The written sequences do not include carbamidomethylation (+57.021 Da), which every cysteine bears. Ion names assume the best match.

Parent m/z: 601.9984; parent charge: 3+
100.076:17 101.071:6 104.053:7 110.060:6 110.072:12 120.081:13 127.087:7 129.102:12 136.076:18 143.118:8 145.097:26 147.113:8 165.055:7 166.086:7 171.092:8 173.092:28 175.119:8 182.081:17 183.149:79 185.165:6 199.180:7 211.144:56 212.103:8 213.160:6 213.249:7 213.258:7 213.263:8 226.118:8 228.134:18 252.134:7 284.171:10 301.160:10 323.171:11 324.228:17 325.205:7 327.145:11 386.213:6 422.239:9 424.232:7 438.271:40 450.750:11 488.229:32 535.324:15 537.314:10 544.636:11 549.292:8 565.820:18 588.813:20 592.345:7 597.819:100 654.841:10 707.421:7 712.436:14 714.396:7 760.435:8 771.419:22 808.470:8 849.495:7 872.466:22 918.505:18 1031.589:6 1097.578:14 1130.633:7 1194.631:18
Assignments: 101.071 Imm-Q; 104.053 Imm-M; 110.072 Imm-H; 129.102 y_1-H2O+; 145.097 a_2+; 147.113 y_1+; 173.092 b_2+; 252.134 b_3-H2O+; 284.171 y_2+; 301.160 y_5++; 323.171 internal-PPQ; 324.228 internal-PII; 386.213 y_7++; 422.239 internal-INPP; 424.232 y_4-CH4SO+; 438.271 internal-PIIN; 488.229 y_4+; 535.324 internal-PIINP; 537.314 y_5-CH4SO+; 544.636 y_15+++; 549.292 y_10++; 565.820 y_11-CH4SO++; 588.813 y_11-H2O++; 592.345 b_6-H2O+; 597.819 y_11++; 654.841 y_12++; 707.421 y_7-CH4SO+; 714.396 y_6+; 771.419 y_7+; 808.470 y_8-CH4SO+; 872.466 y_8+; 1097.578 y_10+; 1130.633 y_11-CH4SO+; 1194.631 y_11+
Possible sequences:
- ATPIINPPQTGILGM[+15.9949]HK, 99%
Molecular formula: C80H134N22O23S
Theoretical neutral mass: 1802.9713 Da
Precursor error: +1.2 ppm
Intensity explained: 58%
Bond coverage: 11 of 16
Observed mass: 1802.973 Da
Order taken from the database: A1-T2, P3-I5, P8-Q9, G14-M15

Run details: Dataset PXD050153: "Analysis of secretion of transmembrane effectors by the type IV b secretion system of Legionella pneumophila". Biological source: Legionella pneumophila. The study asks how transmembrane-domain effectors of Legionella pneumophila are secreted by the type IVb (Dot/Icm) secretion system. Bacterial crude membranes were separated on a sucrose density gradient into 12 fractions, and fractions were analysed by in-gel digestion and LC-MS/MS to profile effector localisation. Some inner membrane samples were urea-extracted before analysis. The proteins had been digested by trypsin. The mass spectrometer used was Q Exactive, with HCD as the fragmentation method.